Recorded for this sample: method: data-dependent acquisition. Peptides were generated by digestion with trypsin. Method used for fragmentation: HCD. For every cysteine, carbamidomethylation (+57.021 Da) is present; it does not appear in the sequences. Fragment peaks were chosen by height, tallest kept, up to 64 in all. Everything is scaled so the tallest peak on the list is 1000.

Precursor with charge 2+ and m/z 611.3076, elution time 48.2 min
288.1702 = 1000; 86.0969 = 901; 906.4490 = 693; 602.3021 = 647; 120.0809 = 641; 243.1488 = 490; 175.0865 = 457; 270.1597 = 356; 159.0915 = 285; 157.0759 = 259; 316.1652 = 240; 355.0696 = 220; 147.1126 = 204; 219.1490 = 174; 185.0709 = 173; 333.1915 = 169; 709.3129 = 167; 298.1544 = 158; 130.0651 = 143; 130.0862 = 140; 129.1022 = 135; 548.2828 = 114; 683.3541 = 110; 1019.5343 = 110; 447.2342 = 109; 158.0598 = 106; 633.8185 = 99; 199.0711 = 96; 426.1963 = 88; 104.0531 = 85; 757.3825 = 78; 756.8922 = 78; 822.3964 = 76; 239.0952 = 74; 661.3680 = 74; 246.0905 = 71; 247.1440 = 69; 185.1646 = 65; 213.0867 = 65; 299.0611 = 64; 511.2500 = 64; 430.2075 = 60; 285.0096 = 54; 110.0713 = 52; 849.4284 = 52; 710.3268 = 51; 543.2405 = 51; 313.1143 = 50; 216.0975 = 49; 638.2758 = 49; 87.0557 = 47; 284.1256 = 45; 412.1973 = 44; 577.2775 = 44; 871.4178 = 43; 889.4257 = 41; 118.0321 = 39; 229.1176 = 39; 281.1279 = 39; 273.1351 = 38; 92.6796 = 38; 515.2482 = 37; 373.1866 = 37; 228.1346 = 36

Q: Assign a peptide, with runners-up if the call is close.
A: W[+15.9949]LGGMLTNWK
Confidence in the match: 90%
Other contenders: none

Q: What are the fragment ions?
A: L/I immonium = 86.0969 | N immonium = 87.0557 | M immonium = 104.0531 | y1-H2O = 129.1022 | y1-NH3 = 130.0862 | y1 = 147.1126 | W immonium = 159.0915 | a1 = 175.0865 | int. TN = 216.0975 | int. LGG = 228.1346 | int. GGM = 246.0905 | a2 = 288.1702 | b2-H2O = 298.1544 | b2 = 316.1652 | y2 = 333.1915 | b3 = 373.1866 | b4-H2O = 412.1973 | b4 = 430.2075 | y3 = 447.2342 | b5-H2O = 543.2405 | y4 = 548.2828 | precursor-H2O^2+ = 602.3021 | y5 = 661.3680 | y7 = 849.4284 | b8-H2O = 871.4178 | b8 = 889.4257 | y8 = 906.4490 | y9 = 1019.5343

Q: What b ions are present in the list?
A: b2, b3, b4 and b8.